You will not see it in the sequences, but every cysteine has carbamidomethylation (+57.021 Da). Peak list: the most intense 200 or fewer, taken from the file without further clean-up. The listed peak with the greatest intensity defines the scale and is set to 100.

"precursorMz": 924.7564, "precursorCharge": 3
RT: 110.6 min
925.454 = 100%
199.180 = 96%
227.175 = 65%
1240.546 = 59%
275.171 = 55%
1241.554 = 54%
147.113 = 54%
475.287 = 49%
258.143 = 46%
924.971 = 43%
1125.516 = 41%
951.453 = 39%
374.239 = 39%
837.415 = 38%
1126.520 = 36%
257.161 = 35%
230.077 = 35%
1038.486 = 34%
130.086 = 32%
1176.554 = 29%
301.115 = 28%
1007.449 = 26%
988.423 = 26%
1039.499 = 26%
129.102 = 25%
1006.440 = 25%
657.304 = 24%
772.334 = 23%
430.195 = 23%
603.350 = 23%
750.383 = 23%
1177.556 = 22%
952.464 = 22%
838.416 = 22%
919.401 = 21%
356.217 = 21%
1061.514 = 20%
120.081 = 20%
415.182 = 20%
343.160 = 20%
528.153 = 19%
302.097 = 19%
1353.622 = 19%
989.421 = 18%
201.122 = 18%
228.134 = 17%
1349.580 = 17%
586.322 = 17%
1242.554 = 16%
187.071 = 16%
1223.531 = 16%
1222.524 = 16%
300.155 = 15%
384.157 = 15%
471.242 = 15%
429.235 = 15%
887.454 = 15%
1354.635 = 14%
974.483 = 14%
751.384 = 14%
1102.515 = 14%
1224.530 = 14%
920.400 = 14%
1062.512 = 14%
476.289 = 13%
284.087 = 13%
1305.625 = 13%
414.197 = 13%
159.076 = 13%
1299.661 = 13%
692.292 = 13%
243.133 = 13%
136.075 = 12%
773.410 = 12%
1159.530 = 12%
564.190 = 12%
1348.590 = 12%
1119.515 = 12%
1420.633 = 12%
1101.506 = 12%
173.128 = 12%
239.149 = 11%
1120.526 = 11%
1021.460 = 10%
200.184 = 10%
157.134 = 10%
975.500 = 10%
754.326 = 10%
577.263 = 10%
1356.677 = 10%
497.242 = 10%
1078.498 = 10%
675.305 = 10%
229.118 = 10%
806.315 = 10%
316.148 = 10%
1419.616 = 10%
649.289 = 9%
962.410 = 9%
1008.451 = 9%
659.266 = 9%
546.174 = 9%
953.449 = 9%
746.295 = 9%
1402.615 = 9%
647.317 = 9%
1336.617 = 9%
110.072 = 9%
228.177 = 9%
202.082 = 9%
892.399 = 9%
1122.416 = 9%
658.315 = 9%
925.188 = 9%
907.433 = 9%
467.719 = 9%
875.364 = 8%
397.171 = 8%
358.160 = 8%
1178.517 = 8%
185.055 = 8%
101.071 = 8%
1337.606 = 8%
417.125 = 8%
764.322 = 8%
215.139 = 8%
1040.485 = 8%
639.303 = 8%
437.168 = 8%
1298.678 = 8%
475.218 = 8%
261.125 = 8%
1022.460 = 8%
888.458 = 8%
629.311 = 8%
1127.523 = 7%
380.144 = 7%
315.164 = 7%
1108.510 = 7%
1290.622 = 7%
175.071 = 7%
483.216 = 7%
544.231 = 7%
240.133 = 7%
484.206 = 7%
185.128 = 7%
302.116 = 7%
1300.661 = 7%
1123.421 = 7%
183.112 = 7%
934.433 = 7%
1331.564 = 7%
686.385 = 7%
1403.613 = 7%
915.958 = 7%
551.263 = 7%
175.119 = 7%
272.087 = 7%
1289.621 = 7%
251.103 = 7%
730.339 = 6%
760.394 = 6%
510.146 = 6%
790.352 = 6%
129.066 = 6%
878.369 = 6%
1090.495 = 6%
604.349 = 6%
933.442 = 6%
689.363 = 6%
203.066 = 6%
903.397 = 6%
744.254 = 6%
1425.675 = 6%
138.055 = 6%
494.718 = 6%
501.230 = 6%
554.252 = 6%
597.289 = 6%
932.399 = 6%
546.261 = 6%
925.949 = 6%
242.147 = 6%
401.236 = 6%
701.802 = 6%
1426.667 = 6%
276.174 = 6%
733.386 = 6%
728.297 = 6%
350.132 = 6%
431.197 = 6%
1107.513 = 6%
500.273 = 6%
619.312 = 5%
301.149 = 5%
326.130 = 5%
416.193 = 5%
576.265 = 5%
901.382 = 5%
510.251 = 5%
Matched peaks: 101.071 imm Q | 120.081 imm F | 129.102 y1-H2O | 130.086 y1-NH3 | 147.113 y1 | 157.134 internal AL-CO | 159.076 internal GE-CO | 173.128 internal SL-CO | 175.071 internal SS | 183.112 internal SL-H2O | 185.055 internal DS-H2O | 185.128 internal AL | 187.071 internal GE | 199.180 a2 | 200.184 a2 iso1 | 201.122 internal SL | 202.082 internal SN | 203.066 internal DS | 215.139 internal LE-CO | 227.175 b2 | 228.134 internal LN | 228.177 b2 iso1 | 229.118 internal LD | 230.077 internal ND | 243.133 internal LE | 257.161 y2-H2O | 258.143 y2-NH3 | 275.171 y2 | 276.174 y2 iso1 | 284.087 internal EDG-H2O | 300.155 internal DAL | 301.115 internal NDA | 302.097 internal EDG | 302.116 internal NDA iso1 | 315.164 internal SLN | 316.148 internal LDS | 343.160 internal LND | 350.132 internal DFS | 356.217 b3 | 358.160 internal LED | 374.239 y3 | 414.197 internal LNDA | 415.182 internal LEDG | 417.125 internal DGED | 430.195 internal SLND | 431.197 internal SLND iso1 | 467.719 y8-NH3++ | 471.242 b4 | 475.287 y4 | 476.289 y4 iso1 | 510.251 b5-H2O | 554.252 y10-H2O++ | 586.322 y5-NH3 | 603.350 y5 | 604.349 y5 iso1 | 629.311 a6 | 639.303 b6-H2O | 657.304 b6 | 686.385 y6-CH4SO | 750.383 y6 | 751.384 y6 iso1 | 754.326 b7-H2O | 772.334 b7 | 773.410 y7-CH4SO | 837.415 y7 | 838.416 y7 iso1 | 887.454 y8-CH4SO | 888.458 y8-CH4SO iso1 | 901.382 b8-H2O | 919.401 b8 | 920.400 b8 iso1 | 933.442 y8-H2O | 934.433 y8-NH3 | 951.453 y8 | 952.464 y8 iso1 | 974.483 y9-CH4SO | 988.423 b9-H2O | 989.421 b9-H2O iso1 | 1006.440 b9 | 1007.449 b9 iso1 | 1008.451 b9 iso2 | 1021.460 y9-NH3 | 1022.460 y9-NH3 iso1 | 1038.486 y9 | 1061.514 y10-CH4SO | 1062.512 y10-CH4SO iso1 | 1101.506 b10-H2O | 1102.515 b10-H2O iso1 | 1107.513 y10-H2O | 1108.510 y10-H2O iso1 | 1119.515 b10 | 1120.526 b10 iso1 | 1125.516 y10 | 1126.520 y10 iso1 | 1127.523 y10 iso2 | 1176.554 y11-CH4SO | 1177.556 y11-CH4SO iso1 | 1222.524 y11-H2O | 1223.531 y11-NH3 | 1224.530 y11-NH3 iso1 | 1240.546 y11 | 1241.554 y11 iso1 | 1242.554 y11 iso2 | 1289.621 y12-CH4SO | 1290.622 y12-CH4SO iso1 | 1331.564 b12-NH3 | 1336.617 y12-NH3 | 1348.590 b12 | 1353.622 y12 | 1354.635 y12 iso1 | 1402.615 b13-NH3 | 1403.613 b13-NH3 iso1 | 1419.616 b13
Assignment: LLEDGEDFSLNDALDSSNSM(+15.99)QTVQK
Probability correct: 0.99
Calculated monoisotopic mass: 2771.2443 Da
Error: +1.1 ppm
Matched intensity: 71%
Species: Mus musculus

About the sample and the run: The specimen is from Mus musculus. Sample details: genotype: wild type; material: bladder; extract: integral membrane fraction (carbonate-extracted); time: adult. Digestion protease: trypsin.